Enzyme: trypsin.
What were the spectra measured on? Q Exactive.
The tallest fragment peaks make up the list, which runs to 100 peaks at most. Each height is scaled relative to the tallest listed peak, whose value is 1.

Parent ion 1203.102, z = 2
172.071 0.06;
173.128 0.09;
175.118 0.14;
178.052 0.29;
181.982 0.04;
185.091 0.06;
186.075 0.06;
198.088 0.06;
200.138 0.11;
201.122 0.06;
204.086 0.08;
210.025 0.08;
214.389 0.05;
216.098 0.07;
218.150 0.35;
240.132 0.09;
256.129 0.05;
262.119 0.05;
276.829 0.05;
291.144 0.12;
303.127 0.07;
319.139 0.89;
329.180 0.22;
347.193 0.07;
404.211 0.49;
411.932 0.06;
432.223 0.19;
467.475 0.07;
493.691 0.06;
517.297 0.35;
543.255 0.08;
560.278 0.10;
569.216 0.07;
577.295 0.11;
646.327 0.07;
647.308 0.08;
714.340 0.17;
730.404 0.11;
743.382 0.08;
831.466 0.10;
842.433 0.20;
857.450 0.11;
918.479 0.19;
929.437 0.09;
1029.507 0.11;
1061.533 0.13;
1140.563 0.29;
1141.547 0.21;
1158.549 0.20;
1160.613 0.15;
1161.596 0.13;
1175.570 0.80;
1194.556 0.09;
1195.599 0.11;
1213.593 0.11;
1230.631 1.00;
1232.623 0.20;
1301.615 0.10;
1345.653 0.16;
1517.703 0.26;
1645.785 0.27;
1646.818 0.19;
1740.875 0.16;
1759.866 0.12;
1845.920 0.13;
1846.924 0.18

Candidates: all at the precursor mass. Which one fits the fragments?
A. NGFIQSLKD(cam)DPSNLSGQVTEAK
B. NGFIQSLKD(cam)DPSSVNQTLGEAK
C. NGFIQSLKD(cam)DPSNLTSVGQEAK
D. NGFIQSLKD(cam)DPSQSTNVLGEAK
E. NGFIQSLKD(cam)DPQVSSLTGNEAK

(D)
How many b and y ions match? 13 for A, 15 for B, 13 for C, 18 for D and 13 for E.

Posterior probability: 85%
Peak identities: y12 at 1230.631, b3 at 319.139, b10 at 1175.570, y4 at 404.211, y5 at 517.297, y2 at 218.150, y15 at 1645.785, y14 at 1517.703, y3-H2O at 329.180, b10-NH3 at 1158.549, b4 at 432.223, y9 at 918.479, y17 13C at 1846.924, y16-H2O at 1740.875, y13 at 1345.653, y17 at 1845.920, a3 at 291.144, y12-NH3 at 1213.593, y2-H2O at 200.138, y7 at 730.404, y10-NH3 at 1029.507, y8 at 831.466, b5 at 560.278, b7-NH3 at 743.382, b6 at 647.308, b5-NH3 at 543.255, y3 at 347.193, QS internal at 216.098, SQS internal at 303.127, PS internal at 185.091, y2-NH3 at 201.122, b2 at 172.071, QS-H2O internal at 198.088